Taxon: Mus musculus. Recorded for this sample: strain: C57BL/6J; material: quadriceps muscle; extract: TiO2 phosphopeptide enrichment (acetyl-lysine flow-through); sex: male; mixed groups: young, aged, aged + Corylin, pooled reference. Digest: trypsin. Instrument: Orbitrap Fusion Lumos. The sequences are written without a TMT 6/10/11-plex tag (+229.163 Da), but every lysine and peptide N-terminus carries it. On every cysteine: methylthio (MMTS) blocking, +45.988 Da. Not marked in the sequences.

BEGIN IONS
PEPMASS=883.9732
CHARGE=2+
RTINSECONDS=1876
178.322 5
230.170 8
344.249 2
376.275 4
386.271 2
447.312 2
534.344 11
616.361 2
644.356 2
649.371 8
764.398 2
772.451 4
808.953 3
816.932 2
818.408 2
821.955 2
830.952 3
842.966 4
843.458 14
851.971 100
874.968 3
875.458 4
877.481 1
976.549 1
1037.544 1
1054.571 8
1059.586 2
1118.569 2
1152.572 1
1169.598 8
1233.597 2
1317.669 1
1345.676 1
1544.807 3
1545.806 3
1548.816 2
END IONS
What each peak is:
- 376.275: y1
- 447.312: y2
- 534.344: y3
- 649.371: y4
- 764.398: y5
- 877.481: y6
- 976.549: y7
- 386.271: b1
- 644.356: b3
- 1118.569: b7
- 1233.597: b8
- 1059.586: y8-CH4SO
- 1317.669: y10-CH4SO
- 1054.571: b7-CH4SO
- 1169.598: b8-CH4SO
- 616.361: a3
- 851.971: precursor-CH4SO++
- 874.968: precursor-H2O++
- 875.458: precursor-NH3++
- 230.170: cleaved tag
Sequence: REEM[Oxidation]VLDDSAK
How sure: very strong
PTMs: oxidation on M4; Formula: C68[13C]8H129N17[15N]2O26S; Calculated mass: 1765.9286 Da; Precursor error: +1.8 ppm; Bond coverage: 9 of 10; Protein: Sarcoplasmic/endoplasmic reticulum calcium ATPase 1 (Atp2a1, Q8R429); Protein's organism: Mus musculus; Residues whose order the peaks leave open: none